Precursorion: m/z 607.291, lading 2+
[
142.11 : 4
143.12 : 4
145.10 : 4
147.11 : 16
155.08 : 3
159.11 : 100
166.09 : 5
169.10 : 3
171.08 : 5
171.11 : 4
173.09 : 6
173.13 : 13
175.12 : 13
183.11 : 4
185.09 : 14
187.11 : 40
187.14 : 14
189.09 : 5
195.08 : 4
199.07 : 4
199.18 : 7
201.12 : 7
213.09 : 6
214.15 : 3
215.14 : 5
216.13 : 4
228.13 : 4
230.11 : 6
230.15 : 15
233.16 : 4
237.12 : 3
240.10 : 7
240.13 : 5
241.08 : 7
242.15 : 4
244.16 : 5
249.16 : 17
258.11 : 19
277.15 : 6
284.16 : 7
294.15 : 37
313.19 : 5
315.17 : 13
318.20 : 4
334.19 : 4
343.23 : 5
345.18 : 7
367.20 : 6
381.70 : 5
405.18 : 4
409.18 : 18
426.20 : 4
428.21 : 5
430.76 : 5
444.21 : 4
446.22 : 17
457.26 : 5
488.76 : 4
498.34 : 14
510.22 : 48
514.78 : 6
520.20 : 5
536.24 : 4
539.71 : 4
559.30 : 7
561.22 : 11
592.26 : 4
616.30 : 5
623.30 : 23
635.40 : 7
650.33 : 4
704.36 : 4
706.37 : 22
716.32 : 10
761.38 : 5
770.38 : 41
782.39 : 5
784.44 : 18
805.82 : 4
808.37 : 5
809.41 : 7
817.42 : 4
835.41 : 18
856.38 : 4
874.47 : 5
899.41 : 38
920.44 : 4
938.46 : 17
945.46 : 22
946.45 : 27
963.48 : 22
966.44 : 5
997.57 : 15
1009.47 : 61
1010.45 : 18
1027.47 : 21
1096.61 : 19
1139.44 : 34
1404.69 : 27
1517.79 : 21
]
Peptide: SVQEFLTDM[Oxidation]K (99%)
Mods: oxidation on M9
Molecular formula: C52H84N12O19S
Theoretical neutral mass: 1212.5696 Da
Cleavages seen: 8 of 9
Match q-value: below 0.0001
From protein: Tyrosine-protein kinase BAZ1B (BAZ1B, Q9UIG0)
Location: 1400-1409
Protein's organism: Homo sapiens
Measured neutral mass: 1212.567 Da
Ion assignments: {"y1": 147.11, "a2": 159.11, "b2-H2O": 169.10, "b2": 187.11, "LT-CO internal": 187.14, "LT internal": 215.14, "VQ internal": 228.13, "QE-CO internal": 230.11, "y2-CH4SO": 230.15, "QE-H2O internal": 240.10, "QE internal": 258.11, "y2": 294.15, "b3": 315.17, "y3-CH4SO": 345.18, "QEF internal": 405.18, "y3": 409.18, "b4-H2O": 426.20, "b4": 444.21, "y4-CH4SO": 446.22, "y4": 510.22, "y5-CH4SO": 559.30, "y5": 623.30, "b6": 704.36, "y6-CH4SO": 706.37, "y6": 770.38, "y7-CH4SO": 835.41, "y7": 899.41, "b8": 920.44, "y8-CH4SO": 963.48, "y8-H2O": 1009.47, "y8-NH3": 1010.45, "y8": 1027.47}

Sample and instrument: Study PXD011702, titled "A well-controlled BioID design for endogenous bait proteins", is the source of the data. The biological material was derived from Homo sapiens. Experimental condition: strain: HCT116; material: cells; treatment: doxorubicin and biotin; dose: doxorubicin 1 µM; biotin 50 µM; time: 24 h; medium: McCoy's 5A with dialyzed FBS; extract: streptavidin enrichment of biotinylated proteins. Digested with trypsin. Run on Q Exactive. Peaks come from MaxQuant's processed lists, in which most multiply charged fragments are given as 1+.